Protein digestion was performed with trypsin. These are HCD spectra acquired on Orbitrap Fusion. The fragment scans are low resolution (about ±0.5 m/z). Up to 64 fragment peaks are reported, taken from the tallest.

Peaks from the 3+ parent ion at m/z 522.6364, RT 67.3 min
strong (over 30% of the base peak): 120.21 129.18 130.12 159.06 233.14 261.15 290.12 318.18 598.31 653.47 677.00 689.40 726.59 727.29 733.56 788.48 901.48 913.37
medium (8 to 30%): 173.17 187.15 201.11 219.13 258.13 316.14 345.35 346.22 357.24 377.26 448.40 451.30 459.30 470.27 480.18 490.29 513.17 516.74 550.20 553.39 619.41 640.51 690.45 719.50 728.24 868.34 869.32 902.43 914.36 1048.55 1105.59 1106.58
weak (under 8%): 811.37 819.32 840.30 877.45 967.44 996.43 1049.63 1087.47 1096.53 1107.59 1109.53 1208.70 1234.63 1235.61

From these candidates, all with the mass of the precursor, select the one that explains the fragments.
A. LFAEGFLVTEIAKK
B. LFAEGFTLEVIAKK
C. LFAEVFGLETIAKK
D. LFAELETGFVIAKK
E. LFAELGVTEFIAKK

A (LFAEGFLVTEIAKK). b and y ions with a match: 17 for A, 13 for B, 13 for C, 10 for D and 10 for E.

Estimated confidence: 0.99
Matched peaks: 120.21: imm F; 129.18: y1-H2O; 233.14: a2; 258.13: y2-NH3; 261.15: b2; 345.35: y6++; 346.22: y3; 451.30: y8++; 459.30: y4; 516.74: precursor-H2O+++; 553.39: y10++; 653.47: y12++; 689.40: y6; 690.45: y6 isotope; 727.29: y13++; 788.48: y7; 877.45: b8; 901.48: y8; 902.43: y8 isotope; 1048.55: y9; 1049.63: y9 isotope; 1105.59: y10; 1106.58: y10 isotope; 1107.59: b10; 1234.63: y11; 1235.61: y11 isotope